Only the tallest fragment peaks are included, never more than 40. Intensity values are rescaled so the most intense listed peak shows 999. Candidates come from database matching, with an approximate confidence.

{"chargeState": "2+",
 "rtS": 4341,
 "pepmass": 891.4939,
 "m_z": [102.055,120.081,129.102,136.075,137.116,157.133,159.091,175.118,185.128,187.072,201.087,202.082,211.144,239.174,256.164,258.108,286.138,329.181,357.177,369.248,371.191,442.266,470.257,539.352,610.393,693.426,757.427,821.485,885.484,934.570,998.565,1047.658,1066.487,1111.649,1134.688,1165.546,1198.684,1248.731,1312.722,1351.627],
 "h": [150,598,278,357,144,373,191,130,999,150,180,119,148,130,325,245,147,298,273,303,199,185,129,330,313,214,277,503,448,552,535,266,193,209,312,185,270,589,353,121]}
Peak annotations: y2+ +AR[Label:13C(6)15N(4)] at 256.164, y3+ +L at 369.248, y5+ +GL at 539.352, y6+ +A at 610.393, y7+ +M[Oxidation] at 757.427, y8+ +Q at 885.484, y9+ +L at 998.565, y10+ +L at 1111.649, y11+ +S at 1198.684, y12+ +N at 1312.722, b2+ +IA at 185.128, b4+ +EG at 371.191, b5+ +V at 470.257, y7-CH4SO+ at 693.426, y8-CH4SO+ at 821.485, y9-CH4SO+ at 934.570, y10-CH4SO+ at 1047.658, y11-CH4SO+ at 1134.688, y12-CH4SO+ at 1248.731, a2+ at 157.133, a5+ at 442.266, int(EG) at 187.072, int(AE) at 201.087, int(NS) at 202.082, int(AEG) at 258.108, int(EGV) at 286.138, int(AEGV) at 357.177, Imm-E at 102.055
Ranking:
1) IAEGVNSLLQM[Oxidation]AGLLAR[Label:13C(6)15N(4)] (prob. 99%)
PTMs: oxidation on M11 and a heavy SILAC label on R17
Monoisotopic mass: 1780.9745 Da
Matched intensity: 76%
Organism: Homo sapiens
Order not fixed by the main ion series: I1-A2, E3-G4, G13-L14, A16-R17

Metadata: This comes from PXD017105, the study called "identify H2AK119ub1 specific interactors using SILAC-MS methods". Sample origin: Homo sapiens. Experimental condition: strain: HEK293T; material: nuclear extract pull-down; extract: mononucleosome pull-down, in-gel digest; bait: H2AK119ub1 mononucleosome and unmodified H2A mononucleosome mixed. The digest was prepared with trypsin. The instrument in this experiment was Q Exactive; ions were fragmented by HCD.